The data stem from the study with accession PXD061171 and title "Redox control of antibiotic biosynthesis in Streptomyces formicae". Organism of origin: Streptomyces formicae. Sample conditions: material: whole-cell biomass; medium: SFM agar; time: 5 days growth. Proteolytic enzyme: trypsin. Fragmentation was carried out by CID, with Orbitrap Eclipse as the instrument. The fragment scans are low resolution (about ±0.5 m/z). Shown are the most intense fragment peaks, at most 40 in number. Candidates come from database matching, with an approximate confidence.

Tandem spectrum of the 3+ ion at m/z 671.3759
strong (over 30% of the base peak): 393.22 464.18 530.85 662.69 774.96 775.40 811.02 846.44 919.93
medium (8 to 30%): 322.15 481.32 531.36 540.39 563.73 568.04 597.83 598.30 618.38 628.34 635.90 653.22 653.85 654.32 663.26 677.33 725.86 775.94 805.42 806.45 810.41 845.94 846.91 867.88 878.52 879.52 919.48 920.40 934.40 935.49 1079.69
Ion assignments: 322.15 is y2 +FR, 393.22 is y3 +A, 464.18 is y4 +A, 677.33 is y6 +NV, 805.42 is y7 +Q, 934.40 is y8 +E, 568.04 is y10^2 +TV, 618.38 is b3 +(+304.21)-ALE, 878.52 is b5 +LF, 725.86 is b10^2, 775.40 is b11^2 +V, 846.44 is b13^2 +AA, 919.93 is b14^2 +F, 530.85 is b7-H2O^2, 806.45 is y7 iso1
Proposed sequence: (+304.21)-ALELFTVEQNVAAFR - 99%
PTMs: a TMTpro tag on the N-terminus
Calculated monoisotopic mass: 2011.1063 Da
Bonds covered: 10 of 14
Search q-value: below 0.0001
Stretches of unproven order: A1-E3, L4-F5, T6-V7